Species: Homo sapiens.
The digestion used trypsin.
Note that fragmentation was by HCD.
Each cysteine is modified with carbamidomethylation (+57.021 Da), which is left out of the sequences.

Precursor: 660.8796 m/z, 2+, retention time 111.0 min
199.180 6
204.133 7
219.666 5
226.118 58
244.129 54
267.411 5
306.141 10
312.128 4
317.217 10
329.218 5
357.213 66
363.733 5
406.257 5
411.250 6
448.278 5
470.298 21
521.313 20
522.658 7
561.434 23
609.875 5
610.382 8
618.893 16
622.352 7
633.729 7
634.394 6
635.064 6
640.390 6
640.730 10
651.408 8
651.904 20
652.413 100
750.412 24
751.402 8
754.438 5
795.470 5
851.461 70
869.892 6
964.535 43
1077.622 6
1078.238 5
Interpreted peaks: 204.133 -> y2; 226.118 -> b2-H2O; 244.129 -> b2; 306.141 -> internal TGF; 317.217 -> y3; 329.218 -> a3; 357.213 -> b3; 470.298 -> b4; 521.313 -> y5; 622.352 -> y6; 750.412 -> y8; 851.461 -> y9; 964.535 -> y10; 1077.622 -> y11
Best candidate: [Carbamyl]-SILITGATGFLGK
How sure: confident
Modified residues: carbamylation on the N-terminus
Calculated monoisotopic mass: 1319.7449 Da
Precursor error: -0.2 ppm
Explained intensity: 58%
Bonds covered: 8 of 12
Measured neutral mass: 1319.745 Da
Residues whose order the peaks leave open: S1-I2, G6-A7, G9-F10, G12-K13